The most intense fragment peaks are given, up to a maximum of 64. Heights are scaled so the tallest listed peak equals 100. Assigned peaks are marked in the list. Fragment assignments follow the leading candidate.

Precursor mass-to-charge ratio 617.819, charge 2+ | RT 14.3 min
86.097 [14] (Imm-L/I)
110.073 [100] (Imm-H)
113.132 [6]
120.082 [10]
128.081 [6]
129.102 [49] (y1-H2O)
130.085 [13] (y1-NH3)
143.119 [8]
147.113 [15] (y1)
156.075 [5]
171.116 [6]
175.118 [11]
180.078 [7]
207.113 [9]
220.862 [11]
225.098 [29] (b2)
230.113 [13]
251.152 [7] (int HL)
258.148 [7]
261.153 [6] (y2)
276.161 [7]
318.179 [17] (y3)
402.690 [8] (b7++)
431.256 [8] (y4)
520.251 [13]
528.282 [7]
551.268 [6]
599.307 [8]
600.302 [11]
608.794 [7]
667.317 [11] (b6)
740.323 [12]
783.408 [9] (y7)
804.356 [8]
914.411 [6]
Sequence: HSNITNHLGNK, 99%
Modified residues: none
Elemental formula: C51H83N19O17
Theoretical neutral mass: 1233.6214 Da
Intensity explained: 61%
Bonds covered: 7 of 10
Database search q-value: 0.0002
Protein: Pullulanase A (spuA, A0A0H2ZL64)
Neutral mass: 1233.623 Da
Residues whose order the peaks leave open: H1-S2, N3-I4, T5-N6

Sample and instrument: Species listed for the study: Streptococcus pneumoniae TIGR4 and Streptococcus pneumoniae D39. Conditions of this sample: strain: TIGR4; genotype: wild type; material: cell lysate; extract: size-exclusion fractions 4-5, >10 kDa, SDS-PAGE band. The protein sample was treated with trypsin for digestion. Recorded on Q Exactive HF.